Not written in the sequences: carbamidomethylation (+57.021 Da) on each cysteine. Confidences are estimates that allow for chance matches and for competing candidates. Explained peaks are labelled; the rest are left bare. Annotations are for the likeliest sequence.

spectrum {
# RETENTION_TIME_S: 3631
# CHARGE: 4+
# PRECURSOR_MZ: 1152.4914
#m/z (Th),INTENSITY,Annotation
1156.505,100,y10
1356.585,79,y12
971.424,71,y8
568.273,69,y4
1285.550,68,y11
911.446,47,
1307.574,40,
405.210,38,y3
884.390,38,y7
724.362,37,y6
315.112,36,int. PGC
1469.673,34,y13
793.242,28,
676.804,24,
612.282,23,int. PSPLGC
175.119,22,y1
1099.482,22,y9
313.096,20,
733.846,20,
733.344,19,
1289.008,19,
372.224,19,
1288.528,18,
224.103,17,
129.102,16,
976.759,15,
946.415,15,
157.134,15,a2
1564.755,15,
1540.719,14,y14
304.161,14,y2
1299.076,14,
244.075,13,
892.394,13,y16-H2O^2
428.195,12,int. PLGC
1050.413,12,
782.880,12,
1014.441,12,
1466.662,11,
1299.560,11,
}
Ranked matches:
  ALSMCPPSPLGCELVK(glut)EPGCGCCMTCALAEGQSCGVYTER: 35%
Observed mass: 4605.936 Da

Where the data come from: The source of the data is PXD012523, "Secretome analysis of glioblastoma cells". This sample is of Homo sapiens origin. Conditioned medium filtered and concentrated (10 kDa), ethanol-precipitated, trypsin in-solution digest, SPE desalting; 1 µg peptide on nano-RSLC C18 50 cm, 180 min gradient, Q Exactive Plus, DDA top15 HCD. Recorded for this sample: strain: LN308 glioblastoma cell line; material: conditioned medium (secretome); medium: serum-free DMEM; extract: ethanol-precipitated proteins, tryptic digest. Proteolytic enzyme: trypsin. Spectra were acquired by HCD fragmentation.